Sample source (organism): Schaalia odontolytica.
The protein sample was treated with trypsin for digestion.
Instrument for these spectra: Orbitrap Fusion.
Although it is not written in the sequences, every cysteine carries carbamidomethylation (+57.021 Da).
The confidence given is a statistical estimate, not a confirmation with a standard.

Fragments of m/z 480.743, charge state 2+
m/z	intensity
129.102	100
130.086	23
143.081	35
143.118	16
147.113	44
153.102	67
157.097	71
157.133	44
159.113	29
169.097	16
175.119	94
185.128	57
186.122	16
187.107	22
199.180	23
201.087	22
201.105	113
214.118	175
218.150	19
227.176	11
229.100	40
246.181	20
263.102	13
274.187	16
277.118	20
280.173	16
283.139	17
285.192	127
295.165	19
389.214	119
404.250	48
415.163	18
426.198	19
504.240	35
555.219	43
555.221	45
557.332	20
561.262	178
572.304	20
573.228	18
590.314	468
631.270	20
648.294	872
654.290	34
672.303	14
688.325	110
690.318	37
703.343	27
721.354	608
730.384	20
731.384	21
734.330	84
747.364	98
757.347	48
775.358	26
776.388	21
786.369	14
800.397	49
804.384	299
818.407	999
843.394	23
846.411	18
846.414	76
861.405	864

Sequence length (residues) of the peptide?
The peptide is 10 residues long.

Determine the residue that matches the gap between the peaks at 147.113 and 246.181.
They sit 99.068 apart, and that matches valine (V) (residue mass 99.068).

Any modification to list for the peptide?
The answer is no.

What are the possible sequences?
AAPMGEGTVK (prob. 99%)

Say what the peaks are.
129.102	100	y1-H2O
130.086	23	y1-NH3
143.081	35	b2
143.118	16	?
147.113	44	y1
153.102	67	?
157.097	71	?
157.133	44	?
159.113	29	?
169.097	16	?
175.119	94	?
185.128	57	?
186.122	16	?
187.107	22	?
199.180	23	?
201.087	22	?
201.105	113	?
214.118	175	?
218.150	19	?
227.176	11	?
229.100	40	?
246.181	20	y2
263.102	13	?
274.187	16	?
277.118	20	?
280.173	16	?
283.139	17	?
285.192	127	?
295.165	19	?
389.214	119	?
404.250	48	y4
415.163	18	PMGE internal
426.198	19	?
504.240	35	?
555.219	43	?
555.221	45	?
557.332	20	?
561.262	178	?
572.304	20	y6-H2O
573.228	18	?
590.314	468	y6
631.270	20	?
648.294	872	?
654.290	34	?
672.303	14	?
688.325	110	?
690.318	37	?
703.343	27	y7-H2O
721.354	608	y7
730.384	20	?
731.384	21	?
734.330	84	?
747.364	98	?
757.347	48	?
775.358	26	?
776.388	21	?
786.369	14	?
800.397	49	y8-H2O
804.384	299	?
818.407	999	y8
843.394	23	?
846.411	18	?
846.414	76	?
861.405	864	?

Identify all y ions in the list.
y1, y2, y4, y6, y7 and y8.

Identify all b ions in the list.
b2.